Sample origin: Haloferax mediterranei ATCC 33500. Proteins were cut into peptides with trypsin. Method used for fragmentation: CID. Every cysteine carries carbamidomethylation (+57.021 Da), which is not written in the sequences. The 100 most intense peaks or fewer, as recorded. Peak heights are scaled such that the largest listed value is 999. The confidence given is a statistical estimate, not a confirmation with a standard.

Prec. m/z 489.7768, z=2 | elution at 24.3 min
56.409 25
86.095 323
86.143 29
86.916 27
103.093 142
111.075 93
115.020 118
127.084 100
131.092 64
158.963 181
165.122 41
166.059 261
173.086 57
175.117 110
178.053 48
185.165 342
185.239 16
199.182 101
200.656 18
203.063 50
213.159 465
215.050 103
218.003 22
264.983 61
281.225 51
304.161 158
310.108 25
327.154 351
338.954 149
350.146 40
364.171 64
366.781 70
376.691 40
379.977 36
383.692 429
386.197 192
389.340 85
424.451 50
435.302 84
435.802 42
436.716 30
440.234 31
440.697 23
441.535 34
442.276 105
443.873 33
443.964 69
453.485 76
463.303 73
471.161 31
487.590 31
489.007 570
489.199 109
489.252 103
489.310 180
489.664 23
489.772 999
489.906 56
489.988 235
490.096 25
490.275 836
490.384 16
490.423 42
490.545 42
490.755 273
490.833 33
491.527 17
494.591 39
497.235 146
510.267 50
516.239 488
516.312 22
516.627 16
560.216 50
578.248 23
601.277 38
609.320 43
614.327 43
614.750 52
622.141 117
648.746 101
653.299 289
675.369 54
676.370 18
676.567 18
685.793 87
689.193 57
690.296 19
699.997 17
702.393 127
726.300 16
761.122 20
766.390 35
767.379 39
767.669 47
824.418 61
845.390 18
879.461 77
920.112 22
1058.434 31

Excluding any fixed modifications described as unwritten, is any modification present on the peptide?
No modification to report.

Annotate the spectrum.
  489.772 precursor++
  516.239 y4
  213.159 b2
  383.692 y6++
  327.154 y5++
  185.165 a2
  86.095 immonium L/I
  653.299 y5
  304.161 y2
  175.117 y1
  879.461 y7
  463.303 b4
  675.369 b6
  350.146 int HPD
  766.390 y6
  440.234 y7++
  676.370 b6 M+1

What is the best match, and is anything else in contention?
VLIHPDER (99%)

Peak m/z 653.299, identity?
m/z 653.299 is due to y5, that is, the last 5 residues (HPDER), charge 1+.

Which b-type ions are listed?
b2, b4 and b6.

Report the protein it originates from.
MarR family transcriptional regulator (HFX_0366, I3R1J2), residues 67 to 74 (other genes whose proteins hold it: 1).